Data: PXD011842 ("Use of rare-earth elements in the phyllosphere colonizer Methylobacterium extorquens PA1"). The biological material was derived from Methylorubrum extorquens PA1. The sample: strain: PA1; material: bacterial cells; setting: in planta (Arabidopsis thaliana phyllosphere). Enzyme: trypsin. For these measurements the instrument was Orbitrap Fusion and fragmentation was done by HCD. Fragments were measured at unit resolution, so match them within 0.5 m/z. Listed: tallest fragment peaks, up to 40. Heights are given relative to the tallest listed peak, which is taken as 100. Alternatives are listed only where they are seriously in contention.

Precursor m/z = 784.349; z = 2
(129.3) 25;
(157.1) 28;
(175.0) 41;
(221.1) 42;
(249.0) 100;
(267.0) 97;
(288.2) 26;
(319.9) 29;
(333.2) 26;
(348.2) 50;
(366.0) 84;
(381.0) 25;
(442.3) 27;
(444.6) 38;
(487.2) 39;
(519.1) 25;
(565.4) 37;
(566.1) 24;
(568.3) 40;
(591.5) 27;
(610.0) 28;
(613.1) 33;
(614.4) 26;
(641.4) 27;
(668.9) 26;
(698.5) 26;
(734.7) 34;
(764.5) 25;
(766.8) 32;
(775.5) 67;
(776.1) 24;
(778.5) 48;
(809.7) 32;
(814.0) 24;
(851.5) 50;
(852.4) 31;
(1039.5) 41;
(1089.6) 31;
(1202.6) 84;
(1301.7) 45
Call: EHVYGMPYEEWK
Probability: 99%
Modified residues: none
Theoretical neutral mass: 1566.6813 Da
Intensity explained: 49%
Bonds covered: 6 of 11
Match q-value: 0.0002
Measured neutral mass: 1566.683 Da
Peak assignments: y2 at 333.2 | y4 at 591.5 | y6 at 851.5 | y8 at 1039.5 | y9 at 1202.6 | y10 at 1301.7 | b2 at 267.0 | b3 at 366.0 | y1-H2O at 129.3 | b2-H2O at 249.0 | b3-H2O at 348.2 | b5-H2O at 568.3 | prec-H2O++ at 775.5 | y6 isotope at 852.4